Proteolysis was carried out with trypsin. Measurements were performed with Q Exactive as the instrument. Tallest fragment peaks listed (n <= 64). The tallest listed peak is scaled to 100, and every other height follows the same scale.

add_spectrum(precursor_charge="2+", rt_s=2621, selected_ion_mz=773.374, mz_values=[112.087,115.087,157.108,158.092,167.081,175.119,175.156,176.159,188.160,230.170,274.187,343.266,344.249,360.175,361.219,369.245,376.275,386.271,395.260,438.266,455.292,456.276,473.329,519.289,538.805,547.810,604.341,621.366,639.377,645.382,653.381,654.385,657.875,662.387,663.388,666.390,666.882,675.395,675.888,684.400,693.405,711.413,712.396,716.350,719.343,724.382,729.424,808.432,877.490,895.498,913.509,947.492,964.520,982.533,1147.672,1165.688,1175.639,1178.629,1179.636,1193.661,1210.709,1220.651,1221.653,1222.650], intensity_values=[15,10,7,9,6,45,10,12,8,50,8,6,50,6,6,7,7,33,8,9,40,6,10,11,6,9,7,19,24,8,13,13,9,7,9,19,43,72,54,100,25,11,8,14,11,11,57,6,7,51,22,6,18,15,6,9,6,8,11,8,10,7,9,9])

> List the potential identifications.
(+229.16)-RS(+79.97)PS(+79.97)PLGTSVR
Chance of being right: 0.98

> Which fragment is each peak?
y1 (175.119); y2 (274.187); y3 (361.219); y5 (519.289); y7 (729.424); b1 (386.271); y1-H2O (157.108); y1-NH3 (158.092); y7-H2O (711.413); y7-NH3 (712.396); y9-H3PO4 (895.498); b2-H3PO4 (455.292); b4-H3PO4 (719.343); p-H3PO4^2 (724.382); Imm-R-NH3 (112.087); intact tag (230.170)

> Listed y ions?
y1, y2, y3, y5 and y7.

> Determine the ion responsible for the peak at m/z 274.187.
m/z 274.187: y2, the last 2 residues (VR), charge 1+.

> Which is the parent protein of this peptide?
Pleckstrin homology-like domain family B member 2 (PHLDB2, Q86SQ0), residues 70 to 80.